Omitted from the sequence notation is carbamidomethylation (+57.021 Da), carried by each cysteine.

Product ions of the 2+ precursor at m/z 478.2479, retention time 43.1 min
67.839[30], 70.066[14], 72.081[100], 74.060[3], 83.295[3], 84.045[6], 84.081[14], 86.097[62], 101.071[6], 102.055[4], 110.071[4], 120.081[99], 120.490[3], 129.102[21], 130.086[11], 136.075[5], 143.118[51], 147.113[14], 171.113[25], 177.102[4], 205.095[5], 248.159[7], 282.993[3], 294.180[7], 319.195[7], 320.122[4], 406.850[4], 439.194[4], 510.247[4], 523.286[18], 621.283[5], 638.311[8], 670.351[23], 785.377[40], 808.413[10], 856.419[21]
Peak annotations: {"y1 +K": 147.113, "y2 +T": 248.159, "y3 +A": 319.195, "y5 +GF": 523.286, "y6 +F": 670.351, "y7 +D": 785.377, "y8 +A": 856.419, "b2 +VA": 171.113, "y1-H2O": 129.102, "y1-NH3": 130.086, "a2": 143.118, "int FG-CO": 177.102, "int FG": 205.095, "int DFG": 320.122, "imm V": 72.081, "imm T": 74.060, "imm K-NH3": 84.081, "imm F": 120.081}
Peptide candidates:
1) VADFGFATK	0.99
PTMs: none
Calculated mass: 954.4811 Da
Mass error: +0.2 ppm
Matched intensity: 72%
Backbone bonds with an ion: 7 of 8
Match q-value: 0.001
Measured neutral mass: 954.481 Da
Order not shown by the fragments: G5-F6

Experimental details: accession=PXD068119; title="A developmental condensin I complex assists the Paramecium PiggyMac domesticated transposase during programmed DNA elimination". The sample originates from Paramecium tetraurelia. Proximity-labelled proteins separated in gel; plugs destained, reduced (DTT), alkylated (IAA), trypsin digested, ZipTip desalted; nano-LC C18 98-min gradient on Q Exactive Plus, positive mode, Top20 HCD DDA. Peptides were produced with trypsin as the protease.